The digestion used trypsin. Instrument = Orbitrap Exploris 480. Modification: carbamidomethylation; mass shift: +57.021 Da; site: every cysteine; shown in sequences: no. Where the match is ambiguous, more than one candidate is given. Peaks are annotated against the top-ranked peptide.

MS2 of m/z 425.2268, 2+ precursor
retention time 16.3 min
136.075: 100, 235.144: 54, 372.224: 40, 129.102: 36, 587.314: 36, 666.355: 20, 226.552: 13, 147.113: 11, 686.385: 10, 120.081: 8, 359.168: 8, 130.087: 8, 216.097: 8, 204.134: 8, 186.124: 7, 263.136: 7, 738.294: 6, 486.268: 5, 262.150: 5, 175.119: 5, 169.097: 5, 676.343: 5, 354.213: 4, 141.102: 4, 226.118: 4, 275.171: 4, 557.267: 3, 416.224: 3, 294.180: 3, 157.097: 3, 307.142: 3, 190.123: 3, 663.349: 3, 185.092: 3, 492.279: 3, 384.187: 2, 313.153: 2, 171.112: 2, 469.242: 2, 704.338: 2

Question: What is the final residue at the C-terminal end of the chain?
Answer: That is lysine (K).

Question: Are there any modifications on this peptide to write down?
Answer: No, none.

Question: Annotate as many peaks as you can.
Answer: 129.102 = y1-18 | 130.087 = y1-17 | 136.075 = imm. Y | 141.102 = PA-28 internal | 147.113 = y1 | 169.097 = PA internal | 186.124 = y2-18 | 204.134 = y2 | 216.097 = TN internal | 226.118 = PAG internal | 235.144 = a2 | 263.136 = b2 | 275.171 = y3 | 354.213 = y4-18 | 372.224 = y4 | 384.187 = TNPA internal | 416.224 = precursor-18^2 | 469.242 = y5-17 | 486.268 = y5 | 557.267 = b5-18 | 587.314 = y6 | 686.385 = y7

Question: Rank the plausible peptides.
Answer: YVTNPAGK
Confidence in the match: 0.99
Alternatives: none close

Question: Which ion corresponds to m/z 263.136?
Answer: The peak at m/z 263.136 comes from b2, that is, the first 2 residues (YV), charge 1+.

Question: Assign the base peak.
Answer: Assignment for m/z 136.075: imm. Y, i.e. the immonium ion of tyrosine.

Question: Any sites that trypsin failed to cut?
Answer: The peptide contains none.

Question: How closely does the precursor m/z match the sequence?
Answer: m/z (calc) = 425.2269; error = -0.2 ppm.